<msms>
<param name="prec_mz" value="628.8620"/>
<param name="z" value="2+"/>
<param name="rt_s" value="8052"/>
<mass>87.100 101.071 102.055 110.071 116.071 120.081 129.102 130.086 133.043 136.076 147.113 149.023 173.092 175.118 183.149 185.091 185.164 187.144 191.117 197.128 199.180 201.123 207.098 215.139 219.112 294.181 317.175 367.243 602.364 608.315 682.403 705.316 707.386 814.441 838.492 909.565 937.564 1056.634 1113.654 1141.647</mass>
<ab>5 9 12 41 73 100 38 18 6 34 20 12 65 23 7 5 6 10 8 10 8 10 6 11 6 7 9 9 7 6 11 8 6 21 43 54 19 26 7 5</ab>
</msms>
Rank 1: PLRPAFVGVFGP
Chance of being right: 99%
Runners-up: none
Chemical formula: C62H93N15O13
Monoisotopic mass: 1255.7077 Da
Precursor mass error: +1.4 ppm
Matched intensity: 52%
Bond coverage: 6 of 11
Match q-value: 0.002
Species: Schistosoma mansoni
Measured neutral mass: 1255.709 Da
What each peak is: y1 at 116.07 | imm F at 120.08 | y2 at 173.09 | a2 at 183.15 | internal-AF-CO at 191.12 | internal-AF at 219.11 | b3 at 367.24 | b6 at 682.40 | b8 at 838.49 | a9 at 909.57 | b9 at 937.56 | a11 at 1113.65 | b11 at 1141.65

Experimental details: The sample material stems from Schistosoma mansoni. Sample details: material: male posterior third (back end); time: adult, 45 days after mouse infection; sex: male. The sample was digested using trypsin.